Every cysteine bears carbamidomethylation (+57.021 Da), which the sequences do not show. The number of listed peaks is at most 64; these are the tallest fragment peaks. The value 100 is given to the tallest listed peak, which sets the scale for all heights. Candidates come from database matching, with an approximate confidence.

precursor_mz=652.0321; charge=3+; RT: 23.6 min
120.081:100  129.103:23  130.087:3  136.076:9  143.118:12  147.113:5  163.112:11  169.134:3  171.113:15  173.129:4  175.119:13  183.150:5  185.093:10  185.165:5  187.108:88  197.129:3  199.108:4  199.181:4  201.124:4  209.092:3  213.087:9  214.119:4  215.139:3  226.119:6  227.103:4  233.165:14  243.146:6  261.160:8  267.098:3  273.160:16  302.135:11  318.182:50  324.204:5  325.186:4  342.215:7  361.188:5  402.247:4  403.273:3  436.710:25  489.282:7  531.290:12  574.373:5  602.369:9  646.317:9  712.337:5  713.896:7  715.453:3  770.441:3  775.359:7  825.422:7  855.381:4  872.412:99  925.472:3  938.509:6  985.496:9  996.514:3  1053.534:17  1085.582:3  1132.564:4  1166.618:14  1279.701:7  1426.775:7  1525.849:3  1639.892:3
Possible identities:
#1 KNVFIIGATNRPDIIDPA (confidence 0.99)
Calculated mass: 1953.0684 Da; Error: +3.1 ppm; Matched intensity: 36%; Backbone bonds with an ion: 9 of 17; Protein match: Transitional endoplasmic reticulum ATPase (VCP, P55072); Residues: 615-632; Organism: Homo sapiens; Specificity: one end was not made by the enzyme
Identified fragments: 187.108 (y2), 302.135 (y3), 243.146 (b2), 342.215 (b3), 489.282 (b4), 602.369 (b5), 715.453 (b6), 1426.775 (b13), 713.896 (b13^2), 770.441 (b14^2), 226.119 (b2-17), 324.204 (b3-18), 325.186 (b3-17), 574.373 (a5), 361.188 (NVF internal), 120.081 (imm. F)

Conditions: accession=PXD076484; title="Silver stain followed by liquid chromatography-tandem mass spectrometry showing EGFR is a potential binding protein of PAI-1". The sample originates from Homo sapiens. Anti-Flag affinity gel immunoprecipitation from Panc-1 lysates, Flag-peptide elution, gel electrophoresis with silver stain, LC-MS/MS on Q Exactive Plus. The sample: strain: Panc-1; material: pancreatic ductal adenocarcinoma cells; treatment: pull-down with bait Flag-PAI-1; extract: anti-Flag immunoprecipitate. For digestion, trypsin was used. Setup: Q Exactive Plus, HCD.